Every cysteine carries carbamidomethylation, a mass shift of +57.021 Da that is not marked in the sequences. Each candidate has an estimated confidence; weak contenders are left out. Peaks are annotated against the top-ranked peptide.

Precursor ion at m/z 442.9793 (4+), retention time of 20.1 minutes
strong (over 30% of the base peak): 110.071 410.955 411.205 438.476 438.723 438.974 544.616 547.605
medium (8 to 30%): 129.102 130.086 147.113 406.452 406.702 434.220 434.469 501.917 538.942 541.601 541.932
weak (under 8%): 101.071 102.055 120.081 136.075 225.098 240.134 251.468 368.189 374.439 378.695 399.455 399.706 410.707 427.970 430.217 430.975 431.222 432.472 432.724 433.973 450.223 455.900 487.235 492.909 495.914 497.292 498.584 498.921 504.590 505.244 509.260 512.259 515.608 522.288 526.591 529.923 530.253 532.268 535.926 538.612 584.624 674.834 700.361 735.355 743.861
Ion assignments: prec-NH3++++ at 438.723; prec-NH3++++ isotope at 438.974; imm(H) at 110.071; prec-H2O++++ at 438.476; y_13+++ at 544.616; y_1-H2O at 129.102; b_13+++ isotope at 541.932; b_13+++ at 541.601; y_1-NH3 at 130.086; y_1 at 147.113; b_11+++ at 455.900; y_8++ at 509.260; b_2 at 225.098; y_12+++ at 515.608; y_11-NH3++ at 700.361; imm(E) at 102.055; b_6+++ at 251.468; b_9++ at 512.259; b_12+++ isotope at 498.921; b_11-NH3++ at 674.834; b_6-NH3++ at 368.189; int(SWR) at 430.217; imm(Q) at 101.071; int(SRRP) at 497.292; b_12+++ at 498.584
Potential peptides: {"HSQSRRPSSWRQEK": 0.99}
PTMs: none
Molecular formula: C73H117N29O23
Calculated monoisotopic mass: 1767.8877 Da
Share of listed intensity explained: 53%
Cleavages seen: 7 of 13
Measured neutral mass: 1767.888 Da
Order not shown by the fragments: Q3-R6, P7-S9, W10-R11

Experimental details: This one is from Homo sapiens. The sample: material: brain; extract: sarkosyl-insoluble fraction; method: label-free LC-MS/MS, Q Exactive Plus. Digestion was done with trypsin. The peptide ions were fragmented by HCD.